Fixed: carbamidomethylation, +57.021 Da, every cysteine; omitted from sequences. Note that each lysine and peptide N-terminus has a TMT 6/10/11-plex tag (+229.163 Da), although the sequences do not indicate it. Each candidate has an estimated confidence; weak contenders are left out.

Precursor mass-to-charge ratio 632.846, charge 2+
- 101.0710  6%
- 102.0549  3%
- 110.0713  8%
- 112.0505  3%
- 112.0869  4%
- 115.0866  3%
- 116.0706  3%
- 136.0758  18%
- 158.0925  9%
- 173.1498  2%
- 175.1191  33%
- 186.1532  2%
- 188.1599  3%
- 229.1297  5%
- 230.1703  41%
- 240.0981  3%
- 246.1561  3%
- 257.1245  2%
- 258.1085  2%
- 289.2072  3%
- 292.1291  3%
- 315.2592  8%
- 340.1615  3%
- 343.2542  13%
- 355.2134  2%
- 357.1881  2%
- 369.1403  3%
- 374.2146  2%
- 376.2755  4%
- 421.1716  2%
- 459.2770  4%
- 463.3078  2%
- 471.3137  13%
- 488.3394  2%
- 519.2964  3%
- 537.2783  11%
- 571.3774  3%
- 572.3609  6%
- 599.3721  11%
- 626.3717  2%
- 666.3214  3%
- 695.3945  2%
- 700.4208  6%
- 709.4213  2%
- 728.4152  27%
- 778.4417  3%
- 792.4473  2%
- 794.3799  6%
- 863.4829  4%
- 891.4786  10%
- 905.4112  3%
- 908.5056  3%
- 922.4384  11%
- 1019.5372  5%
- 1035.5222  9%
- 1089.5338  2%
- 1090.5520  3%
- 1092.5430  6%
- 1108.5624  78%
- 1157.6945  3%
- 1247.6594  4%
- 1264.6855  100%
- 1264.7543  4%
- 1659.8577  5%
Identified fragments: 1264.6855 is prec, 230.1703 is cleaved tag, 175.1191 is y1, 728.4152 is b4, 136.0758 is imm(Y), 343.2542 is b1, 471.3137 is b2, 537.2783 is y4, 599.3721 is b3, 922.4384 is y7, 891.4786 is b5, 158.0925 is y1-NH3, 315.2592 is a1, 101.0710 is imm(Q), 794.3799 is y6, 700.4208 is a4, 229.1297 is y2-NH3, 1019.5372 is b6, 112.0869 is imm(R-NH3), 863.4829 is a5, 246.1561 is y2, 102.0549 is imm(E), 666.3214 is y5, 571.3774 is a3, 905.4112 is y7-NH3, 421.1716 is int(QEY), 357.1881 is y3-NH3, 374.2146 is y3
Proposed sequence: LQQEYQAR - confident, 99%
Modified residues: only the fixed ones
Share of listed intensity explained: 65%
Cleavages seen: 7 of 7
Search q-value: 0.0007
Source protein: MIF4G domain-containing protein (MIF4GD, A9UHW6)
Protein positions: 83-90
Organism: Homo sapiens
Observed mass: 1263.677 Da
Residues the ladder does not order: none

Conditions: Species sampled: Homo sapiens. The sample: material: esophageal biopsy; multiplexed: Barrett's esophagus, paired adjacent normal and non-Barrett's control biopsies. Protease: trypsin. Measurements were performed with Q Exactive HF-X as the instrument. Multiply charged fragments may be listed at their singly charged m/z, since the data were charge-deconvoluted.